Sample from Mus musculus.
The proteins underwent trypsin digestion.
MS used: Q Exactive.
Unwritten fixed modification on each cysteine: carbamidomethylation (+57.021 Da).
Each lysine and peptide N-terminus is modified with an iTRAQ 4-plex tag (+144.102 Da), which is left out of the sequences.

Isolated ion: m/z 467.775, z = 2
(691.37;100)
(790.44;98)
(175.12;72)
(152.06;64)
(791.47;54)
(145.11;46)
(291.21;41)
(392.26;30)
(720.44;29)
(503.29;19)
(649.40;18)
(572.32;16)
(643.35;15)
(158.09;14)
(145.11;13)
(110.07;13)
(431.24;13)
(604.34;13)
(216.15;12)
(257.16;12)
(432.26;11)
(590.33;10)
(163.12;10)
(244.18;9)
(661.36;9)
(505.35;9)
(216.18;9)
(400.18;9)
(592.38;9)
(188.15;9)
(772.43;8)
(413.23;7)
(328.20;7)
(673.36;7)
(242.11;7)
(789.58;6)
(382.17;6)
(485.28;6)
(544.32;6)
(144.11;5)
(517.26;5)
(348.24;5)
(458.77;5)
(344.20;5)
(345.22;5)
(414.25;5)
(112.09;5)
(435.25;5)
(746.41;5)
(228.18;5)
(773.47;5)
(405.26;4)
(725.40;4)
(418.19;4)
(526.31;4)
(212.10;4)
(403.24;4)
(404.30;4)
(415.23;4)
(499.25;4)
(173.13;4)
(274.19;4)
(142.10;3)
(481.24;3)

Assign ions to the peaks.
112.09  imm. R-NH3
145.11  intact tag
158.09  y1-NH3
175.12  y1
216.18  a1
244.18  b1
257.16  y2-NH3
274.19  y2
328.20  y3-NH3
345.22  y3
414.25  b3-H2O
415.23  y4-NH3
432.26  b3
458.77  precursor-H2O(2+)
485.28  b4-H2O
503.29  b4
572.32  b5-H2O
590.33  b5
604.34  y6
643.35  b6-H2O
661.36  b6
673.36  y7-H2O
691.37  y7

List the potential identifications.
VSTASAVR (secure)

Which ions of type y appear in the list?
y1, y2, y3, y6 and y7.

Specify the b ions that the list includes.
b1, b3, b4, b5 and b6.

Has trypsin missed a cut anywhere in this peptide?
There are none.